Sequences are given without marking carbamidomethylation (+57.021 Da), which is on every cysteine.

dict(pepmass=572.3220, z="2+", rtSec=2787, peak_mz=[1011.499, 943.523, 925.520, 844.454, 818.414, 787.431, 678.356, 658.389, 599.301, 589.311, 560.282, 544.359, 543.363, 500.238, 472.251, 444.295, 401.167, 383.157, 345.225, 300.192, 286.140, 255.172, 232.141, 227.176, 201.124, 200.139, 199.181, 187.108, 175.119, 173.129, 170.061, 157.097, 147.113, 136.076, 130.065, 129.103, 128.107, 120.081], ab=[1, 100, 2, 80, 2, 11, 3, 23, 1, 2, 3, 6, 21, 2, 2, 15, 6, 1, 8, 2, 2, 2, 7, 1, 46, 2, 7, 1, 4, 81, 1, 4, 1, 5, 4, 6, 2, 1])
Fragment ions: 943.52: y9; 173.13: a2; 844.45: y8; 201.12: b2; 658.39: y6; 543.36: y5; 444.30: y4; 787.43: y7; 345.23: y3; 232.14: y2; 129.10: int. VG-28; 401.17: int. VGED; 157.10: int. VG; 175.12: y1; 300.19: b3; 286.14: int. VGE; 925.52: y9-18
Peptide matches:
- TVVGEDVVIGR (prob. 99%)
Chemical formula: C49H86N14O17
Error: -0.1 ppm
Explained intensity: 89%
Bond coverage: 9 of 10
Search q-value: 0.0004
Residues whose order the peaks leave open: T1-V2

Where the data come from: Protease for the digest: trypsin. Precursors were fragmented using HCD; instrument: Q Exactive.